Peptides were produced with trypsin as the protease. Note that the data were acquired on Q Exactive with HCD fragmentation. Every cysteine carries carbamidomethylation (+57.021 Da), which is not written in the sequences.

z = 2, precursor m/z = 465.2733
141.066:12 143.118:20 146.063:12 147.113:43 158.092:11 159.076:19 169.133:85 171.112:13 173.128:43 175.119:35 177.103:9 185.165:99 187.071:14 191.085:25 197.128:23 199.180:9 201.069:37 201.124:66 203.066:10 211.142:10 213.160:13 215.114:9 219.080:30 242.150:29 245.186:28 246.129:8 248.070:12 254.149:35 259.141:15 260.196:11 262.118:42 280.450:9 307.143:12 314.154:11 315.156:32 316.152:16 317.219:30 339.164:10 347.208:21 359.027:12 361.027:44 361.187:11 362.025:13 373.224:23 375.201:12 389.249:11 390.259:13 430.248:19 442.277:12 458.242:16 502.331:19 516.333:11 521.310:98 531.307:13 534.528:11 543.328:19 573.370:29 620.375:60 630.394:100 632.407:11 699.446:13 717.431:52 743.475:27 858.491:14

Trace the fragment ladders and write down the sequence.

Precursor (2+) at m/z 465.2733: neutral mass 928.532 Da.

Reading from the C-terminal end, the y series starts at water plus a proton (19.018):
y1 175.119: +156.101 = R
y3 389.249: +214.130 = a gap that could be L/I + T
y4 502.331: +113.082 = L/I
y5 573.370: +71.039 = A
y6 630.394: +57.024 = G
y7 743.475: +113.081 = L/I
y8 858.491: +115.016 = D
Spacing between the final y ion and MH+: 71.05 = A

Result: ADLGAL{214.130}R, incomplete where a mass is shown. L is written for L/I.

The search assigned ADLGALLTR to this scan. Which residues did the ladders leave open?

LT weighs 214.132, for the gap of 214.130.
The whole peptide comes to 928.534 Da, against 928.532 measured.

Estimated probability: 99%
Labelled peaks: y(1) +R at 175.119; y(3) +LT at 389.249; y(4) +L at 502.331; y(5) +A at 573.370; y(6) +G at 630.394; y(7) +L at 743.475; y(8) +D at 858.491; b(2) +AD at 187.071; y(1)-NH3 at 158.092; y(2)-NH3 at 259.141; b(4)-H2O at 339.164; a(2) at 159.076
Probable second peptide in the scan: LVPVGFGIK (2+), giving y(1) at 147.113; b(2) at 213.160; y(2) at 260.196; y(3) at 317.219; y(5) at 521.310; y(6) at 620.375; y(7) at 717.431